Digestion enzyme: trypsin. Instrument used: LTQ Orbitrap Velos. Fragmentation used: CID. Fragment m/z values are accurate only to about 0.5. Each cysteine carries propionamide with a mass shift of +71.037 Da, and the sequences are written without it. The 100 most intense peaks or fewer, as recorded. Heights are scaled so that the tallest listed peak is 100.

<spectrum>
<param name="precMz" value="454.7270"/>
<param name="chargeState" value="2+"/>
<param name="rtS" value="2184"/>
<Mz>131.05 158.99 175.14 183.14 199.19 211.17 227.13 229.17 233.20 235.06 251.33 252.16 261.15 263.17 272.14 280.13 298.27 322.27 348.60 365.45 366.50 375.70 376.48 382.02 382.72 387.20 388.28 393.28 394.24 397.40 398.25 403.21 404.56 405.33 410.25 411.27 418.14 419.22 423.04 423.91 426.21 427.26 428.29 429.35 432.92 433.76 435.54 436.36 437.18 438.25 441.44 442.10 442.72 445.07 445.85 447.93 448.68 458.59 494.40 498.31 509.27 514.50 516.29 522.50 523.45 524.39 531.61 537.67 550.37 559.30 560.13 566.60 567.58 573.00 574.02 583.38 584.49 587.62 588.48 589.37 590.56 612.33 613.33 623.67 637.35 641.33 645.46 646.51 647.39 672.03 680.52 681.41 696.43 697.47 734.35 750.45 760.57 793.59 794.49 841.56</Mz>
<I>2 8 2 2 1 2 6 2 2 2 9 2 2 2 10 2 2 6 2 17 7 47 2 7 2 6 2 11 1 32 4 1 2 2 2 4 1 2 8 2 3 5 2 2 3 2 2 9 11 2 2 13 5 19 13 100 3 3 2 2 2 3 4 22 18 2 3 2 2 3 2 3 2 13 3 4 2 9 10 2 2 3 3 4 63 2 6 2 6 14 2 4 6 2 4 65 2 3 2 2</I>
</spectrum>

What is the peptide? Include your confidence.
SAIDEAFR
Certainty: secure
Close rivals: none

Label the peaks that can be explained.
y(6) 750.45, y(5) 637.35, y(6)^2 375.70, y(4) 522.50, y(3) 393.28, b(3) 272.14, b(2) 158.99, b(4) 387.20, y(2) 322.27, b(5) 516.29, b(7) 734.35, b(5)-H2O 498.31, a(2) 131.05, y(1) 175.14, b(4) isotope 388.28, y(3) isotope 394.24

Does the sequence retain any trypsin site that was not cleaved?
No missed cleavages.

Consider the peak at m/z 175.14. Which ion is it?
The annotation at m/z 175.14 is y(1), which stands for the last residue (R), charge 1+.

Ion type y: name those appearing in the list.
y1, y2, y3, y4, y5 and y6.

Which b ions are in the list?
b2, b3, b4, b5 and b7.